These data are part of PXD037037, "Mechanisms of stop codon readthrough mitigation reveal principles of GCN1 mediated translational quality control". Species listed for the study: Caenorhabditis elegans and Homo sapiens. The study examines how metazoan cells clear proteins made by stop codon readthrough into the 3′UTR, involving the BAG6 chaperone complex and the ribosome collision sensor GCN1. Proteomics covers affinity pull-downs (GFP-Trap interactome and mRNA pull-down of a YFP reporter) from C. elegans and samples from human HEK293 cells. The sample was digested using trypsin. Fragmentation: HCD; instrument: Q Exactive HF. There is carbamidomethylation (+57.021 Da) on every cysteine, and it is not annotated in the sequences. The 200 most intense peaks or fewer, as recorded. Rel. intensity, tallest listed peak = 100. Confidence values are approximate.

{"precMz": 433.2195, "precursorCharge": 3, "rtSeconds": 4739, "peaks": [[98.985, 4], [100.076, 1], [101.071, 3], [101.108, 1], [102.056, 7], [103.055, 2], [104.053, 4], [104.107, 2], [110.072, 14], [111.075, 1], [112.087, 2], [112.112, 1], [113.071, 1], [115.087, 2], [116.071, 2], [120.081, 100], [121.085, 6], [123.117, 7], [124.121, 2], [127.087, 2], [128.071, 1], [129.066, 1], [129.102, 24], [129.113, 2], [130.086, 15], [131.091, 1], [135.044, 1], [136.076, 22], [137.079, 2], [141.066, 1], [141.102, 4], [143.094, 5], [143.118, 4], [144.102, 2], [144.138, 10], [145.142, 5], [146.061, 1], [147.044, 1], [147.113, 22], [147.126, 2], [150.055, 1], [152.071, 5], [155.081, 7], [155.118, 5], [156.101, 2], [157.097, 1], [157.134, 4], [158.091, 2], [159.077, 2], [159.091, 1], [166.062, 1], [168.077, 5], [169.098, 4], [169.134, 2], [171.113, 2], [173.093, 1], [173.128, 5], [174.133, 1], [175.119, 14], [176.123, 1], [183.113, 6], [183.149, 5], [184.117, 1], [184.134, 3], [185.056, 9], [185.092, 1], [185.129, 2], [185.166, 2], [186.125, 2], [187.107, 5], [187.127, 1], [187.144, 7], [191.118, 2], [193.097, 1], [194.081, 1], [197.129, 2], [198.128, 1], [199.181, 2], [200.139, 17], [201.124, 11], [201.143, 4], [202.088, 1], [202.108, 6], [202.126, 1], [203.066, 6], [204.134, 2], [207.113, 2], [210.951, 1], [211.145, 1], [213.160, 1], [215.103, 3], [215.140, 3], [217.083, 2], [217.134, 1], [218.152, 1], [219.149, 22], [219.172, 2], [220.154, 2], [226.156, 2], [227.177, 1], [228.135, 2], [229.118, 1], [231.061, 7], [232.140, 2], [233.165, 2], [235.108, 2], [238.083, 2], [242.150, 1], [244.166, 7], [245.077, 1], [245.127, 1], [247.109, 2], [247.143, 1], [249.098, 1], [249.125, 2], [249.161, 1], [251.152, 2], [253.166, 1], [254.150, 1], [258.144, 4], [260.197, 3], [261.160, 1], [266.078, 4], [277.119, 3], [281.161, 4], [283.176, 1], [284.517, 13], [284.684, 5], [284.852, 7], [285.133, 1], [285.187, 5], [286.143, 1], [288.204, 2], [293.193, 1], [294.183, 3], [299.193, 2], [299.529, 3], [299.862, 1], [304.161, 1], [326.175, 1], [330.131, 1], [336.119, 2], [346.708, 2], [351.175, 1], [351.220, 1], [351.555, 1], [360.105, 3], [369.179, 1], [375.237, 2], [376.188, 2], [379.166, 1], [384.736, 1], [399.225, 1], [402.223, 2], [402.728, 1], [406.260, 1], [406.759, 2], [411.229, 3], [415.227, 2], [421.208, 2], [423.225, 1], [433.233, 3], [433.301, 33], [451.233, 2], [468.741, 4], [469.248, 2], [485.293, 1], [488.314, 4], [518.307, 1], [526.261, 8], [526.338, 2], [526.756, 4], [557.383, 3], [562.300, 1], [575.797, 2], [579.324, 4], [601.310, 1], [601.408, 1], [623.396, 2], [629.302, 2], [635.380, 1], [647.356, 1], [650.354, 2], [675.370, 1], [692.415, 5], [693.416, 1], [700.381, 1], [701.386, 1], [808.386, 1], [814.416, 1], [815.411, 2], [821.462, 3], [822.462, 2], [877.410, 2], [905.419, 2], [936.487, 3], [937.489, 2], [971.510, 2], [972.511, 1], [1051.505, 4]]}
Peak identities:
147.113 → y1+ +K
423.225 → y3+ +FE
579.324 → y4+ +R
692.415 → y5+ +I
346.708 → y5++
821.462 → y6+ +E
411.229 → y6++
936.487 → y7+ +D
468.741 → y7++
1051.505 → y8+ +D
526.261 → y8++
351.175 → y8+++
575.797 → y9++ +V
247.143 → b2+ +FV
129.102 → y1-H2O+
130.086 → y1-NH3+
258.144 → y2-H2O+
562.300 → y4-NH3+
281.161 → y4-H2O++
675.370 → y5-NH3+
402.223 → y6-H2O++
219.149 → a2+
330.131 → int(VDD)
360.105 → int(DDE)
101.108 → imm(K)
102.056 → imm(E)
112.087 → imm(R-NH3)
120.081 → imm(F)
129.113 → imm(R)
121.085 → imm(F) M+1
131.091 → y1-NH3+ M+1
220.154 → a2+ M+1
402.728 → y6-H2O++ M+1
693.416 → y5+ M+1
822.462 → y6+ M+1
937.489 → y7+ M+1
Possible peptides:
- FVDDEIRFEK | high
Elemental formula: C59H88N14O19
Calculated mass: 1296.6350 Da
Error: +1.3 ppm
Intensity explained: 35%
Cleavages seen: 8 of 9
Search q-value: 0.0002
Protein match: Trehalose-phosphatase (gob-1, Q9XTQ5)
Protein positions: 126-135
Protein's organism: Caenorhabditis elegans
Order taken from the database: F8-E9